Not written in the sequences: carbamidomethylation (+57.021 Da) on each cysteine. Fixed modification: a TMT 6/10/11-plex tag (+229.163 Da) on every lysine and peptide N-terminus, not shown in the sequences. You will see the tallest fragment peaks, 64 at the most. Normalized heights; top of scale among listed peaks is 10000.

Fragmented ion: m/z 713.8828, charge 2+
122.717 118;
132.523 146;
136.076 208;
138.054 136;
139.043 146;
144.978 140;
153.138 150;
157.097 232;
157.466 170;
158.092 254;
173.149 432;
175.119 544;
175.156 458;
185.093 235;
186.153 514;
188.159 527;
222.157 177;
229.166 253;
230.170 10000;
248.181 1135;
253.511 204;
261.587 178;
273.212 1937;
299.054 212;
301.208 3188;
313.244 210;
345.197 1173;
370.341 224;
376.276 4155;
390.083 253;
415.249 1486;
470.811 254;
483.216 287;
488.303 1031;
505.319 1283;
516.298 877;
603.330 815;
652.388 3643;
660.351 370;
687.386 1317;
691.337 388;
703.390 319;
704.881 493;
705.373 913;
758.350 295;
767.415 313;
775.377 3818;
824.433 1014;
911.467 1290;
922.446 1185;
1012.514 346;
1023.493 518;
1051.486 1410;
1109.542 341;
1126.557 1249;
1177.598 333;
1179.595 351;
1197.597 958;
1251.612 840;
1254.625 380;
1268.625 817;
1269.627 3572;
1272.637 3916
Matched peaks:
| m/z | ion |
|---|---|
| 376.276 | y1 +K |
| 505.319 | y2 +E |
| 652.388 | y3 +F |
| 767.415 | y4 +D |
| 824.433 | y5 +G |
| 911.467 | y6 +S |
| 1012.514 | y7 +T |
| 1126.557 | y8 +N |
| 301.208 | b1 +A |
| 415.249 | b2 +N |
| 516.298 | b3 +T |
| 603.330 | b4 +S |
| 660.351 | b5 +G |
| 775.377 | b6 +D |
| 922.446 | b7 +F |
| 1051.486 | b8 +E |
| 758.350 | b6-NH3 |
| 273.212 | a1 |
| 488.303 | a3 |
| 1023.493 | a8 |
| 704.881 | p-H2O^2+ |
| 705.373 | p-NH3^2+ |
| 230.170 | cleaved tag |
Peptide: ANTSGDFEK
Chance of being right: 99%
PTMs: only the fixed ones
Molecular formula: C56[13C]8H101N13[15N]2O21
Monoisotopic mass: 1425.7506 Da
Matched intensity: 65%
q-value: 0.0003
Precursor neutral mass: 1425.751 Da
Residues whose order the peaks leave open: none

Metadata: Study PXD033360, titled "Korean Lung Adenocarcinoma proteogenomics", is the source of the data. Species: Homo sapiens. Recorded for this sample: material: lung tissue; clinical group: never-smoker lung adenocarcinoma without EGFR or ALK alteration; extract: tryptic peptides, high-pH reversed-phase fraction, global proteome; fraction: 5. The digestion used trypsin. Run on Q Exactive, fragmented with HCD.